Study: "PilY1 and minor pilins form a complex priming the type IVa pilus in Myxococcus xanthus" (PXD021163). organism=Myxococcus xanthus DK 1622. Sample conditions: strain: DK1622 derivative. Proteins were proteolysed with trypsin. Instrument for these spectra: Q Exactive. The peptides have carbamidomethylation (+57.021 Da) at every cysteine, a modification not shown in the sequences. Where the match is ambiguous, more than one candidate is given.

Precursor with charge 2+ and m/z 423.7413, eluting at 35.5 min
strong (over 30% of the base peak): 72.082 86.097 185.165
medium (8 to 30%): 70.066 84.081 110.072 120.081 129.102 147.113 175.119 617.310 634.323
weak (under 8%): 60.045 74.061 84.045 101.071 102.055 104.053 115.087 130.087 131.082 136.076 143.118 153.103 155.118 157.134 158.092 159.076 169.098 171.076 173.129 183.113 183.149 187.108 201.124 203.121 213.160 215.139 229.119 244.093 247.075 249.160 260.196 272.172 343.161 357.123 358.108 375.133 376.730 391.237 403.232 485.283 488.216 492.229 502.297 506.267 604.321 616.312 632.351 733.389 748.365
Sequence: LVQDMLK 0.99
Formula: C37H67N9O11S
Monoisotopic mass: 845.4681 Da
Error: -0.0 ppm
Share of listed intensity explained: 68%
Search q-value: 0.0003
Protein match: Desaturase (MXAN_2696, Q1D8W0)
Protein's organism: Myxococcus xanthus
Explained peaks: imm(V) 72.082 | imm(Q-NH3) 84.045 | imm(K-NH3) 84.081 | imm(L/I) 86.097 | imm(Q) 101.071 | imm(M) 104.053 | y1-H2O 129.102 | y1-NH3 130.087 | y1 147.113 | a2 185.165 | b2 213.160 | internal QD 244.093 | internal DM 247.075 | y2 260.196 | internal VQD 343.161 | internal QDM 375.133 | y3 391.237 | internal QDML 488.216 | y4 506.267 | y5-H2O 616.312 | y5 634.323 | y6 733.389